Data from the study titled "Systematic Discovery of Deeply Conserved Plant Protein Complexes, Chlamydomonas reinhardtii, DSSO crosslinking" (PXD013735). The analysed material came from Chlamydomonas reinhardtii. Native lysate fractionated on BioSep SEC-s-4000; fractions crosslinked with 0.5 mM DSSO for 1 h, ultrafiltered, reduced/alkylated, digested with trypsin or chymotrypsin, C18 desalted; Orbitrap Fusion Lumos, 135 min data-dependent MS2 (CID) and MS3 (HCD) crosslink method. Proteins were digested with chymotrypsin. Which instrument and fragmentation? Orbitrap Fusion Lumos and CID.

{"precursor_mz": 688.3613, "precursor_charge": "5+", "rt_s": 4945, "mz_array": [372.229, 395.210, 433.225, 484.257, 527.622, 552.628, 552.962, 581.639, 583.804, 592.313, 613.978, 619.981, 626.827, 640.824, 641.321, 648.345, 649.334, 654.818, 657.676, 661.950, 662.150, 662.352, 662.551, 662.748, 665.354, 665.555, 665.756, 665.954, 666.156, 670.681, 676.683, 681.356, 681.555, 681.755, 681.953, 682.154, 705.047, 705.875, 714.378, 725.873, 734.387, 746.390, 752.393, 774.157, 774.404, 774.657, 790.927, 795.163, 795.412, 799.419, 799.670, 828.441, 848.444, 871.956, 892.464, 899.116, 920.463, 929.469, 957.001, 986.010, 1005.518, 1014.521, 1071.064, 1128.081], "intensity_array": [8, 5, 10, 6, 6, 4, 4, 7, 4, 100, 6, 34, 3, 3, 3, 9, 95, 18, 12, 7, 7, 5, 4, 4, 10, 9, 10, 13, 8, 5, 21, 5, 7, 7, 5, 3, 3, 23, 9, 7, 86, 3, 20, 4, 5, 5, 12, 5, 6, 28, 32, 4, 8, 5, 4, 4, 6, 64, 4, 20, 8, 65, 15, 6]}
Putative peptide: DKTSLRDIERAIQESDIGINPNNDGERIRL
Confidence in the match: 0.90
Modified residues: none; Formula: C142H241N47O52; Precursor error: +1.2 ppm; From protein: Ribosome-recycling factor, chloroplastic (CHLRE_03g156050v5, A0A2K3DW10); Residues: 159-188; Species: Chlamydomonas reinhardtii; Residues whose order the peaks leave open: K2-E14, P21-D24, G25-L30
Matched peaks: 372.229 [y6++] | 395.210 [y10+++] | 433.225 [y11+++] | 527.622 [y14+++] | 552.628 [b14+++] | 552.962 [b14+++ M+1] | 581.639 [b15+++] | 583.804 [y10-NH3++] | 592.313 [y10++] | 619.981 [b16+++] | 640.824 [y11-NH3++] | 641.321 [y11-NH3++ M+1] | 649.334 [y11++] | 657.676 [b17+++] | 665.354 [y29^5] | 665.555 [y29^5 M+1] | 665.756 [y29^5 M+2] | 665.954 [y29^5 M+3] | 676.683 [b18+++] | 705.875 [y12++] | 714.378 [b19+++] | 725.873 [y13-NH3++] | 734.387 [y13++] | 752.393 [b20+++] | 790.927 [y14++] | 828.441 [b14++] | 848.444 [y15++] | 871.956 [b15++] | 899.116 [b24+++] | 920.463 [b16-H2O++] | 929.469 [b16++] | 986.010 [b17++] | 1005.518 [b18-H2O++] | 1014.521 [b18++] | 1071.064 [b19++] | 1128.081 [b20++]